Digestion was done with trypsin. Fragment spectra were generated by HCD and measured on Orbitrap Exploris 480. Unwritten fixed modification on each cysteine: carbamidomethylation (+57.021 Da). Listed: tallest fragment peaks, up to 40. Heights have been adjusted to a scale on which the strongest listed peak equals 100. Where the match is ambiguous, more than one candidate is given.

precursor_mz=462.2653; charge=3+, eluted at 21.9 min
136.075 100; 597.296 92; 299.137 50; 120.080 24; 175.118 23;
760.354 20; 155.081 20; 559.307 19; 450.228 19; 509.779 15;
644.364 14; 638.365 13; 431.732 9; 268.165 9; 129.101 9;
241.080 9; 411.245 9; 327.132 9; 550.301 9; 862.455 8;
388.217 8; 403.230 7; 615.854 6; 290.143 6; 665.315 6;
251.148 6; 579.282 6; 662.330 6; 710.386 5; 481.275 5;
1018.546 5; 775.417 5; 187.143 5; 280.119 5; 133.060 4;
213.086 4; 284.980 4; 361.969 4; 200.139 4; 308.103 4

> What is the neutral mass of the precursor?
In daltons, 1383.774, from (m/z − 1.00728) × 3.

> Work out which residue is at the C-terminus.
Arginine, written R.

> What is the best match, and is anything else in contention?
  PGIVGVSHNIHVR, probability 99%

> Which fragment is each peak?
y1 175.118, y3 411.245, y5 638.365, y6 775.417, y6²⁺ 388.217, y7 862.455, y7²⁺ 431.732, y8²⁺ 481.275, y9 1018.546, y9²⁺ 509.779, y10²⁺ 559.307, y11²⁺ 615.854, y12²⁺ 644.364, b2 155.081, b3 268.165, y10-H2O²⁺ 550.301

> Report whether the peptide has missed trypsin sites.
Count: 0.

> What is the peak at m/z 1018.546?
The ion observed at m/z 1018.546 is y9. It represents the last 9 residues (GVSHNIHVR), charge 1+.